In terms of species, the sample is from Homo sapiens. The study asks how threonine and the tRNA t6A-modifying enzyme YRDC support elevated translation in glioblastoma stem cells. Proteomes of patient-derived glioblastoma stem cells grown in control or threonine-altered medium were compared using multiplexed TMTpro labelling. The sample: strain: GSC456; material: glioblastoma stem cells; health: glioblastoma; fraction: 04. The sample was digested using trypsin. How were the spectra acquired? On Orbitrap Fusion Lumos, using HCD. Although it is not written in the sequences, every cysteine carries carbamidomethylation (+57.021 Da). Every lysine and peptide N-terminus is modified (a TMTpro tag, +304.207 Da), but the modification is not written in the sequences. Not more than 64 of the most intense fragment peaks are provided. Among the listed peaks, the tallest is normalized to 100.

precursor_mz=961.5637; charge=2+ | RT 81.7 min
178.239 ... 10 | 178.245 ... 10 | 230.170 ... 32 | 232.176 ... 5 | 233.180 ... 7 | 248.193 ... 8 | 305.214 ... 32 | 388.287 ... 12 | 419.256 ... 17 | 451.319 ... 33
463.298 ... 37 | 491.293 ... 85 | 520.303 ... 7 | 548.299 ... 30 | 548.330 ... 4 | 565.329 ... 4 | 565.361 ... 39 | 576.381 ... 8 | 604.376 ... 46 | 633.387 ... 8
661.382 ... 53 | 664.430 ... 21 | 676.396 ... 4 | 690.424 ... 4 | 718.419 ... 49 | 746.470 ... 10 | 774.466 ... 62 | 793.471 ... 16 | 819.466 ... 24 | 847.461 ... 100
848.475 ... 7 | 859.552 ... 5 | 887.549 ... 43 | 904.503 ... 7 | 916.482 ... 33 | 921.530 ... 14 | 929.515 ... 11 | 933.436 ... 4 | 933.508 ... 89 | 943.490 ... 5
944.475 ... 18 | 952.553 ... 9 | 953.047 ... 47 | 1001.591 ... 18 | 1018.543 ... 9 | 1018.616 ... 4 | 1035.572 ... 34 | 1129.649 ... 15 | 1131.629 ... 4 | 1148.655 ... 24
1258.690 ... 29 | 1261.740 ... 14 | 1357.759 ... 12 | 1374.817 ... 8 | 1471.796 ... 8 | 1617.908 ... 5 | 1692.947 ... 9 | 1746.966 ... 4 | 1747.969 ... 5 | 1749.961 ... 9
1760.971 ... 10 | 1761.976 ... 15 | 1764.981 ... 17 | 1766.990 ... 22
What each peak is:
m/z 451.319: y1 +K
m/z 565.361: y2 +N
m/z 664.430: y3 +V
m/z 793.471: y4 +E
m/z 921.530: y5 +Q
m/z 1035.572: y6 +N
m/z 1148.655: y7 +L
m/z 1261.740: y8 +L
m/z 1374.817: y9 +L
m/z 419.256: b1 +N
m/z 548.299: b2 +E
m/z 661.382: b3 +L
m/z 774.466: b4 +L
m/z 887.549: b5 +L
m/z 1001.591: b6 +N
m/z 1129.649: b7 +Q
m/z 1258.690: b8 +E
m/z 1357.759: b9 +V
m/z 1471.796: b10 +N
m/z 548.330: y2-NH3
m/z 904.503: y5-NH3
m/z 1018.543: y6-NH3
m/z 1131.629: y7-NH3
m/z 520.303: a2
m/z 633.387: a3
m/z 746.470: a4
m/z 859.552: a5
m/z 952.553: prec-H2O++
m/z 953.047: prec-NH3++
m/z 305.214: intact tag
Proposed peptide: NELLLNQEVNK
Confidence: very strong, 99%
Close rivals: none
Formula: C72[13C]14H146N18[15N]4O26
Intensity explained: 47%
Backbone bonds with an ion: 10 of 10